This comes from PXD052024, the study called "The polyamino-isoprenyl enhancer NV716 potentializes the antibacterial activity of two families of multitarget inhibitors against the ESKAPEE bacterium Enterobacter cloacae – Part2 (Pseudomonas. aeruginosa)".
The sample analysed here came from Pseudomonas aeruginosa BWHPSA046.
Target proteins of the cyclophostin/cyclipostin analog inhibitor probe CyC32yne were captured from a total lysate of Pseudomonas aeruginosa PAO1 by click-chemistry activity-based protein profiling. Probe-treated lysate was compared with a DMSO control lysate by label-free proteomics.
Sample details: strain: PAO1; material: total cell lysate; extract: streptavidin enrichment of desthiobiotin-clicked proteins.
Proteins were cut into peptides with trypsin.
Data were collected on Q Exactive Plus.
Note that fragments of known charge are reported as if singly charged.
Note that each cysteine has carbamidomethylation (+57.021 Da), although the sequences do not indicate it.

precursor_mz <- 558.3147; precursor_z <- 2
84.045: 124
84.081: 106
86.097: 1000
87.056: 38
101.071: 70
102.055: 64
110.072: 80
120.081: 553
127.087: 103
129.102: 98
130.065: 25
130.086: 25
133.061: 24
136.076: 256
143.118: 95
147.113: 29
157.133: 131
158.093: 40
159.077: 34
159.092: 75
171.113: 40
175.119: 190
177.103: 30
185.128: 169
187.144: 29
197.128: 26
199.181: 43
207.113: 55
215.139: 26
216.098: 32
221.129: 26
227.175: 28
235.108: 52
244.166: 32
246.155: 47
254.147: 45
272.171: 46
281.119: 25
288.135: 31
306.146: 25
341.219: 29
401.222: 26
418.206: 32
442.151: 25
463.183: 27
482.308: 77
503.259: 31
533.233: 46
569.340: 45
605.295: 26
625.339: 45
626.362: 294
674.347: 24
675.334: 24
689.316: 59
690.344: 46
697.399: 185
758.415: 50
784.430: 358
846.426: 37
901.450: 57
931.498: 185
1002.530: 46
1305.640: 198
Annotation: 86.097 -> imm. L/I, 120.081 -> imm. F, 784.430 -> y8, 626.362 -> y6, 175.119 -> y1, 931.498 -> y9, 697.399 -> y7, 185.128 -> b2, 157.133 -> a2, 482.308 -> y4, 207.113 -> int(FS-28), 235.108 -> int(FS), 1002.530 -> y10, 272.171 -> y2, 569.340 -> y5, 158.093 -> y1-17, 159.077 -> int(SA), 216.098 -> int(SAG), 288.135 -> int(AFS-18), 401.222 -> b4-18, 306.146 -> int(AFS)
Best candidate: LAFSAGSPLPR [high]
Modifications: none
Elemental formula: C51H82N14O14
Calculated mass: 1114.6135 Da
Matched intensity: 60%
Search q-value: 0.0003
Protein: Anthranilate--CoA ligase (pqsA, Q9I4X3)
Protein's organism: Pseudomonas aeruginosa
Residues the ladder does not order: P8-L9